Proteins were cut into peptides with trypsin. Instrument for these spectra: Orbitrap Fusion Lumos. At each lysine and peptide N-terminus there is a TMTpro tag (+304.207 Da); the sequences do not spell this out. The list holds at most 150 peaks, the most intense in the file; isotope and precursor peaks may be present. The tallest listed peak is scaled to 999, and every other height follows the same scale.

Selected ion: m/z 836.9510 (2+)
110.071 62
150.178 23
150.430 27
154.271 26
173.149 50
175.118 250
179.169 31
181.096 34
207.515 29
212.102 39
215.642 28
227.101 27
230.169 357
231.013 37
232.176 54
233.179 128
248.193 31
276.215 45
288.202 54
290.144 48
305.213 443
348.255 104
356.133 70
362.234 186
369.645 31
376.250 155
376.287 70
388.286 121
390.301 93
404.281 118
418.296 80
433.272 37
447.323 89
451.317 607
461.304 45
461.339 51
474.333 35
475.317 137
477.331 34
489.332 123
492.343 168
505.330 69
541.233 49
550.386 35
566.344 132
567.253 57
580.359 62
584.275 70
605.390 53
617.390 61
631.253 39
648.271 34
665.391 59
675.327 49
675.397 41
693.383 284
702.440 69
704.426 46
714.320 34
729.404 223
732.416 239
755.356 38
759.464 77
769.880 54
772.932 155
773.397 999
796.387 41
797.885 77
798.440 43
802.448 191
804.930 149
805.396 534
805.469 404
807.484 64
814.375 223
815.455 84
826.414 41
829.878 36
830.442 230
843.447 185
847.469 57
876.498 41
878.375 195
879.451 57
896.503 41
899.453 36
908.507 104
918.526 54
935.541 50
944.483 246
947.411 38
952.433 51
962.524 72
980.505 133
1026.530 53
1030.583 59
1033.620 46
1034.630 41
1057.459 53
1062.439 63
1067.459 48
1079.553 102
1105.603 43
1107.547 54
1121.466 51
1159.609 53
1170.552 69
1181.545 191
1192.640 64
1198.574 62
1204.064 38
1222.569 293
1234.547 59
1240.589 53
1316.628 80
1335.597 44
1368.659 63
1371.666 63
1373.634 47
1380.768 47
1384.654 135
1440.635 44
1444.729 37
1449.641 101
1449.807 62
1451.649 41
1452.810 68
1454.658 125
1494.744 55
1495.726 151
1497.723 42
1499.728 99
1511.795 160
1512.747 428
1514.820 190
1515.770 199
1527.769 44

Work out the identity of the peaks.
451.317 y1, 566.344 y2, 729.404 y3, 843.447 y4, 980.505 y5, 1198.574 y6, 362.234 b1, 475.317 b2, 693.383 b3, 830.442 b4, 944.483 b5, 1107.547 b6, 1222.569 b7, 826.414 y4-NH3, 1181.545 y6-NH3, 447.323 a2, 665.391 a3, 802.448 a4, 1079.553 a6, 110.071 H immonium, 305.213 tag ion

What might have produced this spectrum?
GIW(+31.99)HNYDK [90%]

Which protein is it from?
Creatine kinase S-type, mitochondrial (Ckmt2, Q6P8J7), residues 250 to 257.

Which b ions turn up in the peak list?
b1, b2, b3, b4, b5, b6 and b7.

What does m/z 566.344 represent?
The identity of the m/z 566.344 peak is y2: the last 2 residues (DK), charge 1+.

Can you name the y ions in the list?
y1, y2, y3, y4, y5 and y6.